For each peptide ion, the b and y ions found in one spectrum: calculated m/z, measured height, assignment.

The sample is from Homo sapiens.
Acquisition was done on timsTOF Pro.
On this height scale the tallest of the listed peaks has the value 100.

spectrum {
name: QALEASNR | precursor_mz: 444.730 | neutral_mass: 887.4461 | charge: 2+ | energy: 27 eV
#mz  rel_int %  Annotation
289.1619  42  y2
376.1939  42  y3
447.2310  75  y4
576.2736  74  y5
689.3577  100  y6
760.3948  34  y7
}

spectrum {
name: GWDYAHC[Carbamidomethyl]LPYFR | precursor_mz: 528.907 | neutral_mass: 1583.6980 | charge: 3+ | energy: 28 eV
#mz  rel_int %  Annotation
359.1350  72  b3
496.7422  100  y7²⁺
582.3035  52  y4
613.7924  76  y9²⁺
671.3058  78  y10²⁺
695.3875  47  y5
730.2944  39  b6
855.4182  52  y6
992.4771  31  y7
1063.5142  40  y8
}

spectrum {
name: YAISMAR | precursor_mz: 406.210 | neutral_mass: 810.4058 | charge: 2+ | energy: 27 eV
#mz  rel_int %  Annotation
235.1077  48  b2
377.1966  45  y3
464.2286  45  y4
577.3126  100  y5
648.3497  95  y6
}

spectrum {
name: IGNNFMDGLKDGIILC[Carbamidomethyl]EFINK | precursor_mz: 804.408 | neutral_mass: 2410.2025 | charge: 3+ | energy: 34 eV
#mz  rel_int %  Annotation
261.1557  67  y2
399.1987  76  b4
462.2364  43  y7²⁺
518.7784  100  y8²⁺
521.3082  45  y4
546.2671  43  b5
603.2846  58  b11²⁺
650.3508  30  y5
688.3373  32  b13²⁺
725.3922  42  y12²⁺
810.3815  41  y6
923.4655  67  y7
933.4786  47  y16²⁺
962.4400  53  b9
1007.0128  70  y17²⁺
1019.4922  95  b18²⁺
1036.5496  19  y8
1064.0343  99  y18²⁺
1121.0558  47  y19²⁺
1149.5665  57  y20²⁺
1321.6820  64  y11
}

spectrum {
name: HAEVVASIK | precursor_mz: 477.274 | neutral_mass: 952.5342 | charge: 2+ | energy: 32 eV
#mz  rel_int %  Annotation
209.1033  44  b2
338.1459  25  b3
347.2289  42  y3
418.2660  40  y4
437.2143  100  b4
517.3344  33  y5
536.2827  26  b5
607.3198  19  b6
616.4028  29  y6
694.3519  18  b7
745.4454  25  y7
807.4359  12  b8
816.4825  7  y8
}